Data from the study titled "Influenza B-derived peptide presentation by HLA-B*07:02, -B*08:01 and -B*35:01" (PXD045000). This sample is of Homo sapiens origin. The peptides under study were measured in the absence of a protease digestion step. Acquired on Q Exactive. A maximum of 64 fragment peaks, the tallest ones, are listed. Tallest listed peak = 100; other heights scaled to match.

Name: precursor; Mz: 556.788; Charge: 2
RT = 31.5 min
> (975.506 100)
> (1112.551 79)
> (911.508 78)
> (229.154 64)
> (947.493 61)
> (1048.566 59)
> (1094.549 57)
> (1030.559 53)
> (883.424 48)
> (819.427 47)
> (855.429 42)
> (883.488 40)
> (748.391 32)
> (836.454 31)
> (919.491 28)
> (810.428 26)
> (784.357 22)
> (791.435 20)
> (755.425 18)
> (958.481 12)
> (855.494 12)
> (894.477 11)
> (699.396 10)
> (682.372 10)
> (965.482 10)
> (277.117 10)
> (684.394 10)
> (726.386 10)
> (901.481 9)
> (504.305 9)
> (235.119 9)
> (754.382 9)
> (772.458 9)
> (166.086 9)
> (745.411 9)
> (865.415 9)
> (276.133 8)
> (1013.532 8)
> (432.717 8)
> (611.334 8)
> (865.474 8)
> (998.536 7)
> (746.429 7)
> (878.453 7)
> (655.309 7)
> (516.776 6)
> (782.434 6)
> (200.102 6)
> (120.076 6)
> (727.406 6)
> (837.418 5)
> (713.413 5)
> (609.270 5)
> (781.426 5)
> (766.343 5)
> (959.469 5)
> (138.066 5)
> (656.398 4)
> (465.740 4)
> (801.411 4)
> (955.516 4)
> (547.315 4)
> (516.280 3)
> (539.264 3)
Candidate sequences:
  HPRLPM[Oxidation]AQF, probability 0.99
Mods: oxidation on M6
Chemical formula: C50H77N15O12S
Theoretical neutral mass: 1111.5597 Da
Backbone bonds with an ion: 6 of 8
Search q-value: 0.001
Protein: Ankyrin repeat and KH domain-containing protein 1 (ANKHD1, Q8IWZ3)
Location: 1869-1877
Measured neutral mass: 1111.561 Da
Order not shown by the fragments: R3-L4, P5-M6
Assignments: y1 = 166.086, y5 = 609.270, y7 = 878.453, y8 = 975.506, b2 = 235.119, b4 = 504.305, b6 = 748.391, b7 = 819.427, b8 = 947.493, y2-H2O = 276.133, y2-NH3 = 277.117, y8-CH4SO = 911.508, y8-NH3 = 958.481, b6-CH4SO = 684.394, b7-CH4SO = 755.425, b7-H2O = 801.411, b8-CH4SO = 883.488, a7 = 791.435, a8 = 919.491, int(PRLPM[Oxidation]) = 611.334, int(PRLPM[Oxidation]A) = 682.372